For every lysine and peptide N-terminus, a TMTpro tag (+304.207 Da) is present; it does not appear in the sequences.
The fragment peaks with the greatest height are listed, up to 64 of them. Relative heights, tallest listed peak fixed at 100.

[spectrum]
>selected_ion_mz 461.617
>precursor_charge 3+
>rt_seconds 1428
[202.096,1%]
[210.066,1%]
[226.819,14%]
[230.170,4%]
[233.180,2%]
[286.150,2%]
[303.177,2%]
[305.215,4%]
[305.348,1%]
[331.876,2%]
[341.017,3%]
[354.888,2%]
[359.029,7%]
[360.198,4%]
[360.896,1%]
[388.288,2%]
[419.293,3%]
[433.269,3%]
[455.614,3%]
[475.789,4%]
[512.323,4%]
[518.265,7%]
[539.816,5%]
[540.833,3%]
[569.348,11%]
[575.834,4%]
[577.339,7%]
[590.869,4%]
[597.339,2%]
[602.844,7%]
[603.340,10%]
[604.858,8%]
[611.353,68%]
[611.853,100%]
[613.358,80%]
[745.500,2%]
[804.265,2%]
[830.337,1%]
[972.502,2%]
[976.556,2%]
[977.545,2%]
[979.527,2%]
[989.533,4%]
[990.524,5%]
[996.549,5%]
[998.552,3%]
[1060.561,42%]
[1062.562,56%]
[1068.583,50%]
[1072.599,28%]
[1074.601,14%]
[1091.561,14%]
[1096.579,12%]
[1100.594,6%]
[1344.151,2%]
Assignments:
303.177 y(3)
360.198 y(4)
518.265 y(6)
475.789 y(7)++
433.269 b(1)
512.323 b(4)++
540.833 b(5)++
569.348 b(6)++
604.858 b(7)++
286.150 y(3)-NH3
455.614 precursor-H2O+++
305.215 tag ion
Leading candidate: QKGTGGAR
Match probability: 90%
Chemical formula: C46[13C]14H105N15[15N]4O17
Theoretical neutral mass: 1381.8287 Da
Cleavages seen: 6 of 7
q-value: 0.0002
Protein match: Large ribosomal subunit protein uL4 (rplD, P61061)
Organism: Bdellovibrio bacteriovorus
Order not fixed by the main ion series: G3-T4

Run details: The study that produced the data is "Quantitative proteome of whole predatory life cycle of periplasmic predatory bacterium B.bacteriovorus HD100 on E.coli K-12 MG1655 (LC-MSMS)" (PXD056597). The sample originates from Bdellovibrio bacteriovorus HD100. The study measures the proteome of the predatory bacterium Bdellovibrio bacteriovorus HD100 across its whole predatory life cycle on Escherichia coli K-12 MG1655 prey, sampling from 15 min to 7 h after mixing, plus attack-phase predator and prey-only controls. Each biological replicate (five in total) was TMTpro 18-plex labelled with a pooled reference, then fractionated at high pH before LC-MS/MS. Recorded for this sample: strain: HD100 and K-12 MG1655; material: cell pellet; genotype: wild type; medium: Ca/HEPES buffer. Proteolytic enzyme: trypsin. What were the spectra measured on? Orbitrap Fusion Lumos.